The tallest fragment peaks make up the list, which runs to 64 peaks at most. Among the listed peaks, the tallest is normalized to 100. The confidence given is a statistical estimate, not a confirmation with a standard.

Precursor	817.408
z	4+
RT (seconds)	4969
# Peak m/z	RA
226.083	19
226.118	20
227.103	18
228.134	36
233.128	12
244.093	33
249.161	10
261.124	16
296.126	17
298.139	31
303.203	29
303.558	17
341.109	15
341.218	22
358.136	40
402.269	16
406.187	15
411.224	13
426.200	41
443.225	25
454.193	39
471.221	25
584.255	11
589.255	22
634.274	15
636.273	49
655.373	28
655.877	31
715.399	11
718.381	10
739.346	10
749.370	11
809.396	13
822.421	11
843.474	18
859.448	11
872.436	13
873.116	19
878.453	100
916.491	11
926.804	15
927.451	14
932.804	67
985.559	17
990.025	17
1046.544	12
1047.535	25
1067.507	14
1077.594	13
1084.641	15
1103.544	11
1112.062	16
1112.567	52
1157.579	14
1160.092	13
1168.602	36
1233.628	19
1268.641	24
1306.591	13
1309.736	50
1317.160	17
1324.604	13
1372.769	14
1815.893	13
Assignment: GGENIYPAELEDFFHTHPQVQEVQVVGVK (0.99)
Chemical formula: C148H220N38O46; Backbone bonds with an ion: 16 of 28; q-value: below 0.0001; From protein: Medium-chain acyl-CoA ligase ACSF2, mitochondrial (ACSF2, Q17QJ1); Measured neutral mass: 3265.603 Da; Order not shown by the fragments: G1-E3, F14-H17, P18-Q19, Q21-V25, G27-K29
Annotated peaks:
y3	303.203
y4	402.269
y9	985.559
y10	1084.641
y12	1309.736
y12++	655.373
y16++	916.491
y17++	990.025
y18++	1047.535
y19++	1112.062
y20++	1168.602
y21+++	822.421
y22++	1268.641
y23++	1317.160
y23+++	878.453
y24+++	932.804
b3	244.093
b4	358.136
b5	471.221
b6	634.274
y13-NH3++	715.399
y19-NH3++	1103.544
y20-NH3++	1160.092
b3-H2O	226.083
b4-NH3	341.109
b5-NH3	454.193
a5	443.225
internal PQ	226.118
internal NI	228.134
internal YP-CO	233.128
internal YP	261.124
internal PAE	298.139
internal PAEL	411.224
y12++ 13C	655.877

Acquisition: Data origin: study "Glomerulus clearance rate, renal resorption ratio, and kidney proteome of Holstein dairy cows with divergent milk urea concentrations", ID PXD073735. Sample source (organism): Bos taurus. Recorded for this sample: strain: German Holstein; material: kidney cortex and medulla; medium: total mixed ration, 15% crude protein. Protein cleavage by trypsin. The instrument in this experiment was Q Exactive HF.